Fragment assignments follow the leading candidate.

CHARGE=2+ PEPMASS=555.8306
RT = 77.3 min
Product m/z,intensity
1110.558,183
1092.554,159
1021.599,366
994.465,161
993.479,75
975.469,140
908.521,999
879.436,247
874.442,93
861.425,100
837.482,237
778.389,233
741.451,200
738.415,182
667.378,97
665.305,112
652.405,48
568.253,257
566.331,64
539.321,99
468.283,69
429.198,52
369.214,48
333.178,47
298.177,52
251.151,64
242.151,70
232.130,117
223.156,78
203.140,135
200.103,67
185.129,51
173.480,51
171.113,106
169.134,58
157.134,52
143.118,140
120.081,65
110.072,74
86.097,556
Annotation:
y2: 203.140
y8: 741.451
b2: 171.113
b3: 242.151
b6: 566.331
b7: 667.378
b8: 738.415
b9: 837.482
b10: 908.521
b11: 1021.599
y2-H2O: 185.129
a2: 143.118
internal AQ: 200.103
internal PVT: 298.177
internal PVTA: 369.214
internal PVTAV: 468.283
internal PVTAVA: 539.321
L/I immonium: 86.097
Proposed peptide: GIAQPVTAVALA (prob. 99%)
Mods: none; Formula: C50H87N13O15; Monoisotopic mass: 1109.6445 Da; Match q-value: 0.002; Taxon: Homo sapiens; Observed mass: 1109.647 Da; Residues the ladder does not order: G1-I2, P5-V6

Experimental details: The sample derives from Homo sapiens. The sample: run type: fraction series; strain: SK-N-MC expressing HLA-A*02:01; material: cells; health: Ewing sarcoma; treatment: untreated; extract: HLA class I peptides (bb7.2 immunoprecipitation); fraction: 1. Digestion protocol: none (no protease). Instrument used: Orbitrap Fusion.